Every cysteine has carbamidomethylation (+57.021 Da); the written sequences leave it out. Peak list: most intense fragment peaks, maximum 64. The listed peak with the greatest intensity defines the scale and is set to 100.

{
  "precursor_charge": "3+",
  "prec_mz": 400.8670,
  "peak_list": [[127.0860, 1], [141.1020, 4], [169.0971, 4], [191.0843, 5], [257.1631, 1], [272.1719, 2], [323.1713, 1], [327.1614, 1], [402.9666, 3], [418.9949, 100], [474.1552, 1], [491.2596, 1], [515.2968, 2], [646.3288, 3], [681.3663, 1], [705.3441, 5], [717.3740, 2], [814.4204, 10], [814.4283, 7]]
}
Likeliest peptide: M(+15.99)APAPAMDKPR (99%)
Mods: oxidation on M1 | Precursor mass error: +0.1 ppm | Explained intensity: 17% | Bonds covered: 5 of 10
Ions assigned:
| m/z | ion |
|---|---|
| 191.0843 | a2 |
| 272.1719 | y2 |
| 323.1713 | b4-CH4SO |
| 491.2596 | b6-CH4SO |
| 515.2968 | y4 |
| 646.3288 | y5 |
| 717.3740 | y6 |
| 814.4204 | y7 |

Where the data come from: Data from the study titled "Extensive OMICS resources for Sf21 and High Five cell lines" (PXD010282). Species listed for the study: Spodoptera frugiperda and Trichoplusia ni. Conditions of this sample: strain: High Five; material: cells; extract: tryptic peptides, high pH reversed-phase prefractionated; method: MaxQuant Andromeda peak list, HCD FTMS. The protease used was trypsin. Charge deconvolution was applied to those fragments whose charge was readable.